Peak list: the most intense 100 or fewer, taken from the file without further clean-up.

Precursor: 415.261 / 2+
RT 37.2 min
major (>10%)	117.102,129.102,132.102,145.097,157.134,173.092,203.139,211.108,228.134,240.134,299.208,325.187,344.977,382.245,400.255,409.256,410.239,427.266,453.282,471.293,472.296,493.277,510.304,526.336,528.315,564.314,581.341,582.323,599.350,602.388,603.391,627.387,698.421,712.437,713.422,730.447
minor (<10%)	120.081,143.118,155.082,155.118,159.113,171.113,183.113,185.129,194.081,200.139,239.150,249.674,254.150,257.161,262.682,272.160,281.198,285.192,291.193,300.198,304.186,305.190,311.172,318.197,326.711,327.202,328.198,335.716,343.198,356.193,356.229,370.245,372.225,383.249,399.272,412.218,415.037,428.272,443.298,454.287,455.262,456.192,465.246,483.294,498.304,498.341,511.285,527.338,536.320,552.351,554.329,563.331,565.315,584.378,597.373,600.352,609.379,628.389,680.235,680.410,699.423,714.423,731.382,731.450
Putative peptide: VQKAVTAI
P(correct): 0.99
Other candidates: -
Molecular formula: C37H68N10O11; Theoretical neutral mass: 828.5069 Da; Matched intensity: 49%; Cleavages seen: 7 of 7; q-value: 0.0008; Protein match: Transformation/transcription domain-associated protein (TRRAP, Q9Y4A5); Location: 3811-3818; Measured neutral mass: 828.507 Da; Stretches of unproven order: none
Assigned peaks:
| m/z | ion |
|---|---|
| 132.102 | y1 |
| 185.129 | y2-H2O |
| 200.139 | a2 |
| 203.139 | y2 |
| 211.108 | b2-NH3 |
| 228.134 | b2 |
| 254.150 | internal AVT-H2O |
| 272.160 | internal AVT |
| 299.208 | internal KAV |
| 304.186 | y3 |
| 328.198 | internal QKA |
| 343.198 | internal AVTA |
| 356.229 | b3 |
| 399.272 | a4 |
| 400.255 | internal KAVT |
| 409.256 | b4-H2O |
| 410.239 | b4-NH3 |
| 427.266 | b4 |
| 428.272 | b4 M+1 |
| 498.341 | a5 |
| 526.336 | b5 |
| 527.338 | b5 M+1 |
| 584.378 | y6-H2O |
| 602.388 | y6 |
| 603.391 | y6 M+1 |
| 609.379 | b6-H2O |
| 627.387 | b6 |
| 628.389 | b6 M+1 |
| 680.410 | b7-H2O |
| 698.421 | b7 |
| 699.423 | b7 M+1 |
| 712.437 | y7-H2O |
| 713.422 | y7-NH3 |
| 714.423 | y7-NH3 M+1 |
| 730.447 | y7 |
| 731.450 | y7 M+1 |

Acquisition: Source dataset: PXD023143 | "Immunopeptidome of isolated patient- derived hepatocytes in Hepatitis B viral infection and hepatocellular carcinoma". Taxonomy: Homo sapiens. Sample details: extract: HLA-I bound peptides (immunoprecipitation). These peptides were analyzed without prior protease digestion. The peptide ions were fragmented by HCD; the mass spectrometer was Orbitrap Fusion Lumos.